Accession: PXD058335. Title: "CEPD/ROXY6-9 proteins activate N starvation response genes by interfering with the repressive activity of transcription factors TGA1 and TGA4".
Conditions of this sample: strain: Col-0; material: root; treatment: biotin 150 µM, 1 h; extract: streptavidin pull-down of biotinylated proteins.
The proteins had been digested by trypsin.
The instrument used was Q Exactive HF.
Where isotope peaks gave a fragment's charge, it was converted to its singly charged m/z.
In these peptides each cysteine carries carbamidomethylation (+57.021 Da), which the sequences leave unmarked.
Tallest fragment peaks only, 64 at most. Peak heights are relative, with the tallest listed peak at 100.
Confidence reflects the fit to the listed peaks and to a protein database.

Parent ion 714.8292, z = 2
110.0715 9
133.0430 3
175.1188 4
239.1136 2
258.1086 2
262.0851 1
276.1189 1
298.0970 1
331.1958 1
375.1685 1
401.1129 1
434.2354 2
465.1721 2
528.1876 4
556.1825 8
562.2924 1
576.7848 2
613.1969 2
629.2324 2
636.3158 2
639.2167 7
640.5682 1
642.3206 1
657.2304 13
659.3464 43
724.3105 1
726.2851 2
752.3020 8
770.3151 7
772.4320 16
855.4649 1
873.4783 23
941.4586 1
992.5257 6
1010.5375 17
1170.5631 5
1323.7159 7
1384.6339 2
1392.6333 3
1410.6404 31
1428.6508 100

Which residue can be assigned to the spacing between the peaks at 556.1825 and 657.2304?
The gap comes to 101.0479. The residue that fits is threonine (T), residue mass 101.0477.

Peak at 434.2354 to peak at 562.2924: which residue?
Between the peaks lies a gap of 128.0570, matching glutamine (Q), for which the residue mass is 128.0586.

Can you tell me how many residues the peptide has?
The peptide is 12 residues long.

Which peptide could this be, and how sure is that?
(+27.99)-ETCHTLPQSATR (0.85)

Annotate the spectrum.
1428.6508 = precursor+; 659.3464 = y6+; 873.4783 = y8+; 1010.5375 = y9+; 772.4320 = y7+; 657.2304 = b5+; 110.0715 = imm(H); 556.1825 = b4+; 752.3020 = b6-H2O+; 770.3151 = b6+; 639.2167 = b5-H2O+; 992.5257 = y9-H2O+; 1170.5631 = y10+; 528.1876 = a4+; 175.1188 = y1+; 133.0430 = imm(C(cam)); 434.2354 = y4+; 629.2324 = a5+; 239.1136 = int HT; 636.3158 = y11++; 576.7848 = y10-H2O++; 262.0851 = int TC; 855.4649 = y8-H2O+; 401.1129 = b3-H2O+; 562.2924 = y5+; 642.3206 = y6-NH3+; 298.0970 = int CH

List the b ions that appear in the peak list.
b4, b5 and b6.

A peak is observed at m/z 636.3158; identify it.
m/z: 636.3158 | Ion: y11++ | Description: the last 11 residues (TCHTLPQSATR), charge 2+

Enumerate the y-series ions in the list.
y1, y4, y5, y6, y7, y8, y9, y10 and y11.